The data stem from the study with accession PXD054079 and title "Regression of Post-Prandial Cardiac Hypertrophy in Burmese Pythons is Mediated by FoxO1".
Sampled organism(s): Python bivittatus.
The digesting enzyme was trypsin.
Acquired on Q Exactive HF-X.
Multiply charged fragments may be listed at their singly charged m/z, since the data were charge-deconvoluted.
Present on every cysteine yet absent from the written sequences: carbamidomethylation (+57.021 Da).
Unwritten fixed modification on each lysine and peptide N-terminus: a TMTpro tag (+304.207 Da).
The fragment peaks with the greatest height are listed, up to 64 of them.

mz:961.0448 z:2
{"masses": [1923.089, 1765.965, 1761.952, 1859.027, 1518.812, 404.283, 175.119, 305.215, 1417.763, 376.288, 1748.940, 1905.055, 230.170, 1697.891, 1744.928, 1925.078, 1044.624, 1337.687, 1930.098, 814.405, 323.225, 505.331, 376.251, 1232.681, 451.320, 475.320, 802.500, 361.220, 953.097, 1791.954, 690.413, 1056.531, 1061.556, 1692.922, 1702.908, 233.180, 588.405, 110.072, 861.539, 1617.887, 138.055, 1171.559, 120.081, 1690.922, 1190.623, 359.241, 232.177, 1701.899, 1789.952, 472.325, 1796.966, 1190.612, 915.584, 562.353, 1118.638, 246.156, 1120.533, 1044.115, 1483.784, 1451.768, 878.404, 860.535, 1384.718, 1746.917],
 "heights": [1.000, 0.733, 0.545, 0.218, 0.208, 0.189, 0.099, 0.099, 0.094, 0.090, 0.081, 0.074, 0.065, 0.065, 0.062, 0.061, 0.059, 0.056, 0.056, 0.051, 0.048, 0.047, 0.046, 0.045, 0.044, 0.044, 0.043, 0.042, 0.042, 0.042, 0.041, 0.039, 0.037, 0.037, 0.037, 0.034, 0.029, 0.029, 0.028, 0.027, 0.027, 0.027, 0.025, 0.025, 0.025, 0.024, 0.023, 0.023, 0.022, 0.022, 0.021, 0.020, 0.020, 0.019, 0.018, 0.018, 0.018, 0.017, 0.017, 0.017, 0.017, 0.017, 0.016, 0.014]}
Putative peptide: VTGQNQEQFLLLAR - 0.90
Modified residues: only the fixed ones | Calculated monoisotopic mass: 1920.0754 Da | From protein: COP9 signalosome complex subunit 7a (COPS7A, A0A9F2QA09) | Location: 7-20 | Order not shown by the fragments: N5-E7, Q8-L10
Explained peaks:
- 120.081: F immonium
- 175.119: y1
- 246.156: y2
- 305.215: intact tag
- 359.241: y3
- 376.288: a1
- 404.283: b1
- 472.325: y4
- 505.331: b2
- 562.353: b3
- 690.413: b4
- 860.535: y7
- 1061.556: b7